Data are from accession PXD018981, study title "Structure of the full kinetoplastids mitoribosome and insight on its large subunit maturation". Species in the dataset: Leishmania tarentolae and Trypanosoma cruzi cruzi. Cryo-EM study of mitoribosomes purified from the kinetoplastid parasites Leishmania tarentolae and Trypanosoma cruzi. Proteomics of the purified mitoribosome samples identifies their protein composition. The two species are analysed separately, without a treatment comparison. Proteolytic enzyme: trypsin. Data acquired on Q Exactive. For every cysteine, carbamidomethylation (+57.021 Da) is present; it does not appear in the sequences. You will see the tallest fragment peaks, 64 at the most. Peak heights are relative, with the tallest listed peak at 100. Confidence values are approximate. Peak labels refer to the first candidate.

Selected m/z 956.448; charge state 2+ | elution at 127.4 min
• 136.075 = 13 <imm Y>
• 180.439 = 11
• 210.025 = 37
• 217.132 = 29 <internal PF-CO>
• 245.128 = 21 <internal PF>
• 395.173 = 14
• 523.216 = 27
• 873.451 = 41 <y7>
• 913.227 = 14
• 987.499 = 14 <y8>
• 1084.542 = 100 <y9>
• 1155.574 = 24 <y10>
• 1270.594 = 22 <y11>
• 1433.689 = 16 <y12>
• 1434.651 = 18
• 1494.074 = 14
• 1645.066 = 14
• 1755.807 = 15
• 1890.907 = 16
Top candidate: AYPFYDAPNPPEFVER (fairly confident)
Mods: none; Chemical formula: C91H122N20O26; Calculated monoisotopic mass: 1910.8839 Da; Intensity explained: 61%; Backbone bonds with an ion: 6 of 15; Neutral mass: 1910.881 Da; Stretches of unproven order: A1-F4, P10-R16